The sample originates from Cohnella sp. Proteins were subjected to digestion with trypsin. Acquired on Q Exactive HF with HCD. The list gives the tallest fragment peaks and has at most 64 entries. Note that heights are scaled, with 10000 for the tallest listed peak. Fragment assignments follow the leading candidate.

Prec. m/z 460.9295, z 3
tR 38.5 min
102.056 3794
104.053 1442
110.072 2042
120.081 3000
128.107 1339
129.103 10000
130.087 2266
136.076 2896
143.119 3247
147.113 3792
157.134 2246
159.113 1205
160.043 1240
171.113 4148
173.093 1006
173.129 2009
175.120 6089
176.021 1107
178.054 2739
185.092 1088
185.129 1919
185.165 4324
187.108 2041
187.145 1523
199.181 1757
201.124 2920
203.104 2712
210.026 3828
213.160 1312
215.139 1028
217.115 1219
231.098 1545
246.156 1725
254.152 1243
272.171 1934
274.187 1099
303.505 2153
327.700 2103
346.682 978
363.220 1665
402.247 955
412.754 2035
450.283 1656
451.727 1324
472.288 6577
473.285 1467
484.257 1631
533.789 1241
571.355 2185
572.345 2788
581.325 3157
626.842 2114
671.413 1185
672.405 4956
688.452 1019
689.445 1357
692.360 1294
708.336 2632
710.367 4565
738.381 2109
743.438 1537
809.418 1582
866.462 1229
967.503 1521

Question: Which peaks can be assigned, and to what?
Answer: {"147.113": "y1 +K", "450.283": "y3 +FR", "581.325": "y4 +M", "710.367": "y5 +E", "866.462": "y7 +GV", "967.503": "y8 +T", "484.257": "y8 2+", "533.789": "y9 2+ +V", "626.842": "y11 2+ +SV", "572.345": "b6", "671.413": "b7 +V", "129.103": "y1-H2O", "130.087": "y1-NH3", "692.360": "y5-H2O", "346.682": "y5-H2O 2+", "327.700": "b7-NH3 2+", "102.056": "imm(E)", "104.053": "imm(M)", "120.081": "imm(F)"}

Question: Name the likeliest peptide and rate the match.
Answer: KSVVTGVEMFRK (confidence 99%)

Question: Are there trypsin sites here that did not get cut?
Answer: 2; cleavage was missed after K1 and R11.

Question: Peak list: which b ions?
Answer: b6 and b7.

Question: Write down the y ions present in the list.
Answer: y1, y3, y4, y5, y7, y8, y9 and y11.